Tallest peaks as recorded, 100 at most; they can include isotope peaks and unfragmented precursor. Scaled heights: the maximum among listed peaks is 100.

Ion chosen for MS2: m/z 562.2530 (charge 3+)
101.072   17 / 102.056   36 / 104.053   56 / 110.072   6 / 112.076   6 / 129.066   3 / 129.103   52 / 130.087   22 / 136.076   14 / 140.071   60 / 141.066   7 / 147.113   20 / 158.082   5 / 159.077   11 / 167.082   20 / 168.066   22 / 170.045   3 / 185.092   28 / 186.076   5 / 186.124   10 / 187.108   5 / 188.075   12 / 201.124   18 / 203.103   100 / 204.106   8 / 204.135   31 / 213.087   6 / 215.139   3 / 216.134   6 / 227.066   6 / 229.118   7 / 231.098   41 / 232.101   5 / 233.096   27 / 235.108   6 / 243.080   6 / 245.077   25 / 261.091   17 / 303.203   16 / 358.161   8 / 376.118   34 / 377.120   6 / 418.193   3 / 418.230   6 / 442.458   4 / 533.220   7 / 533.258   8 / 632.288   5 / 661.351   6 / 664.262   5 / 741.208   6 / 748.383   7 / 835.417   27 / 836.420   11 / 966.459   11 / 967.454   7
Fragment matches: 147.113 y1+, 204.135 y2+, 303.203 y3+, 418.230 y4+, 533.258 y5+, 661.351 y6+, 748.383 y7+, 835.417 y8+, 966.459 y9+, 231.098 b2+, 129.103 y1-H2O+, 130.087 y1-NH3+, 186.124 y2-H2O+, 187.108 y2-NH3+, 213.087 b2-H2O+, 203.103 a2+, 201.124 int DL-CO, 216.134 int SK, 227.066 int ED-H2O, 229.118 int DL, 233.096 int EM-CO, 243.080 int EM-H2O, 245.077 int ED, 261.091 int EM, 358.161 int EDL, 376.118 int MED, 418.193 int SSKD, 102.056 imm. E, 104.053 imm. M, 204.106 a2+ iso1, 232.101 b2+ iso1, 377.120 int MED iso1, 836.420 y8+ iso1, 967.454 y9+ iso1
Proposed peptide: TEMEDLMSSKDDVGK (confidence 99%)
PTMs: none; Chemical formula: C67H113N17O29S2; Calculated monoisotopic mass: 1683.7332 Da; Explained intensity: 72%; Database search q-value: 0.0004; Residues whose order the peaks leave open: T1-E2, M3-L6

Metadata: This sample is of Mus musculus origin. Conditions of this sample: material: plantaris tendon; genotype: scleraxis mutant; treatment: mechanical overload; time: 7 days overload; extract: 4 M guanidine-HCl soluble fraction. Cleavage enzyme: trypsin. Spectrometer: Q Exactive.